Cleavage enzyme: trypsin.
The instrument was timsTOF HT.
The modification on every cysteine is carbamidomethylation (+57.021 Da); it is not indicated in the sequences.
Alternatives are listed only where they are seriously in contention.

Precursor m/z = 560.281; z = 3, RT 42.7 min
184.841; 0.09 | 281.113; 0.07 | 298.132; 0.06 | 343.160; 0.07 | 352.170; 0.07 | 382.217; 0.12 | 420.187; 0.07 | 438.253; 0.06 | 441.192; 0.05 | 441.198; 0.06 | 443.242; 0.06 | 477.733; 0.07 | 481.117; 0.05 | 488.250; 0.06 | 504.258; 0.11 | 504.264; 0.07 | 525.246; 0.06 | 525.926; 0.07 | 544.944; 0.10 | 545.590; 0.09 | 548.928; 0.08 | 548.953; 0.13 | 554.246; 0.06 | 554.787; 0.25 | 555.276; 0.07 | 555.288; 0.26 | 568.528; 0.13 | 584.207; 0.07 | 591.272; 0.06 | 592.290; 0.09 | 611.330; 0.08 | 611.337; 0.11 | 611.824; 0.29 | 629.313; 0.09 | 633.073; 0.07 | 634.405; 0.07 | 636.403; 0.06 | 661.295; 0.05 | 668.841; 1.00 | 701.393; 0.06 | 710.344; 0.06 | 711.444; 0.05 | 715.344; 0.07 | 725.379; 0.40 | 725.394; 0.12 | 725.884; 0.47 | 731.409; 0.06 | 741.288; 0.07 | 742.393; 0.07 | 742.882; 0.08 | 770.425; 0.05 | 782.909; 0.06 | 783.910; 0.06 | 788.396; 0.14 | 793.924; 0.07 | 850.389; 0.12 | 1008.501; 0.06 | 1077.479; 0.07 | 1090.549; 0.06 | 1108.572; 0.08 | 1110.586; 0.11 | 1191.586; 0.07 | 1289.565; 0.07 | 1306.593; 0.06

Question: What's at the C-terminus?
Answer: K = lysine.

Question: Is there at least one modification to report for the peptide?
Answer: No reportable modification.

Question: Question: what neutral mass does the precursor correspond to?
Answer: 1677.821 Da, from (m/z − 1.00728) × 3.

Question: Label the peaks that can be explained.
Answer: [(634.405, "y5"), (504.264, "y8 2+ +EDE"), (1108.572, "y9 +T"), (554.787, "y9 2+"), (611.330, "y10 2+ +L"), (668.841, "y11 2+ +D"), (725.379, "y12 2+ +L"), (782.909, "y13 2+ +D"), (343.160, "b3 +NDL"), (1090.549, "y9-H2O"), (554.246, "b5-NH3"), (504.258, "int ERFA"), (555.288, "y9 2+ iso1"), (725.884, "y12 2+ iso1")]

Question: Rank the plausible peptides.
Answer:
#1 NDLDLTEDERFAIK (near certain, 99%)

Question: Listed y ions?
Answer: y5, y8, y9, y10, y11, y12 and y13.

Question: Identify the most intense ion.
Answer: m/z 668.841 is assigned as y11 2+, that is, the last 11 residues (DLTEDERFAIK), charge 2+.